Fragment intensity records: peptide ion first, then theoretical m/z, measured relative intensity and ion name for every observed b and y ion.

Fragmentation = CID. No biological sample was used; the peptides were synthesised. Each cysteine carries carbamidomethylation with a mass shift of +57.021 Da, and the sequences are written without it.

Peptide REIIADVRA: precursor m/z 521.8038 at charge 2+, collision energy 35
256.663  30 b4^2+
345.224  939 y3
477.280  40 b8^2+
512.319  10 b4
698.383  999 b6
797.452  10 b7

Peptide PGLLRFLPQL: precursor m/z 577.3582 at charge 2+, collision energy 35
260.160  20 y2
268.166  30 b3
357.213  480 y3
381.250  50 b4
399.255  30 b7^2+
447.782  110 b8^2+
470.297  60 y4
500.321  60 y8^2+
511.811  999 b9^2+
528.832  50 y9^2+
537.351  100 b5
617.366  20 y5
684.419  60 b6
773.467  60 y6
797.503  879 b7
886.551  20 y7
894.556  30 b8
999.635  10 y8
1022.615  50 b9
1056.656  20 y9

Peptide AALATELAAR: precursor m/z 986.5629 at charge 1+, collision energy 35
317.193  50 y3
327.203  70 b4
428.250  50 b5
430.277  999 y4
557.293  320 b6
559.320  160 y5
660.367  160 y6
670.377  380 b7
731.405  220 y7
741.414  350 b8
812.451  170 b9
844.489  250 y8
915.526  150 y9